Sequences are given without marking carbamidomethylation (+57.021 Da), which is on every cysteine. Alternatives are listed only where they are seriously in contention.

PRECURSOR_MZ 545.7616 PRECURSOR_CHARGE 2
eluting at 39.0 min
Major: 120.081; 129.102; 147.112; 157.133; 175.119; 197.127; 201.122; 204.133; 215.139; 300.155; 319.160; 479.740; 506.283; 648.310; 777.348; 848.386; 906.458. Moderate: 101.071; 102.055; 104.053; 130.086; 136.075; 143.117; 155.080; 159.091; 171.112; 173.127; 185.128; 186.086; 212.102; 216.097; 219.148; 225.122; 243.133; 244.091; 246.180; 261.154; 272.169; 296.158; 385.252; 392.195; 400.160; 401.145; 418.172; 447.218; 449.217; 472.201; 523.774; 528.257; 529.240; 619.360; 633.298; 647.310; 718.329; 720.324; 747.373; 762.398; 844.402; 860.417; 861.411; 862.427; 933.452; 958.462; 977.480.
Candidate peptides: {"ELAGSWQDGK": 0.99}
Calculated monoisotopic mass: 1089.5091 Da | Mass error: -0.4 ppm | Intensity explained: 36% | Precursor neutral mass: 1089.509 Da
Annotated peaks: 215.139 [a2], 129.102 [y1-18], 848.386 [y8], 777.348 [y7], 147.112 [y1], 319.160 [y3], 204.133 [y2], 633.298 [y5], 243.133 [b2], 447.218 [y4], 225.122 [b2-18], 720.324 [y6], 101.071 [immonium Q], 296.158 [b3-18], 130.086 [y1-17], 159.091 [immonium W], 216.097 [internal AGS], 102.055 [a1]

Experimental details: The sample was sourced from Marchantia polymorpha. Conditions of this sample: run type: fraction series; material: thallus with rhizoids; pooled conditions: Tak-1, Tak-2, Mpfer-1, Mpmri-1; extract: strong cation exchange fractionation; fraction: SCX fraction 6. The sample was digested using trypsin. Setup: Q Exactive Plus, HCD.